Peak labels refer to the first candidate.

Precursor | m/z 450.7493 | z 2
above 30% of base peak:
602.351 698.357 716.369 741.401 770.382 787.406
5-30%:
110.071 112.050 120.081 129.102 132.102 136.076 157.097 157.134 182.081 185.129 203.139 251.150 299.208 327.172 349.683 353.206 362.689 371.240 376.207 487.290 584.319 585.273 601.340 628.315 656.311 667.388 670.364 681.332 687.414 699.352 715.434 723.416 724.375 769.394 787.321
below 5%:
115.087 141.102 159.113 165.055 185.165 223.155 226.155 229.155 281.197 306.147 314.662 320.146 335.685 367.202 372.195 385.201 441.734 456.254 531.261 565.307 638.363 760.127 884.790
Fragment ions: y7 = 787.406; y6 = 716.369; y7-NH3 = 770.382; b6 = 698.357; a7 = 741.401; b7 = 769.394; a2 = 157.134; y1 = 132.102; y5 = 601.340; y2 = 203.139; b5 = 584.319; b2 = 185.129; b6++ = 349.683; b6-NH3 = 681.332; a6 = 670.364; b7++ = 385.201; b4 = 456.254
Peptide matches:
* IADRQNAL (0.99)
Molecular formula: C37H65N13O13
Mass error: +1.7 ppm
Matched intensity: 50%
Backbone bonds with an ion: 7 of 7
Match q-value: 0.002
Species: Homo sapiens
Precursor neutral mass: 899.484 Da
Residues whose order the peaks leave open: none

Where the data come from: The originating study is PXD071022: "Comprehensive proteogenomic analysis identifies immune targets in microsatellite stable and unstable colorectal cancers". Sample source (organism): Homo sapiens. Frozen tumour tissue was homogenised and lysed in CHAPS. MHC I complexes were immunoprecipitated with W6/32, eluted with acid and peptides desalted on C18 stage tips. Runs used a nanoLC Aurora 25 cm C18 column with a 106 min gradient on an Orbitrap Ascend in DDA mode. The experiment did not involve protease digestion of the sample. Spectra from Orbitrap Ascend.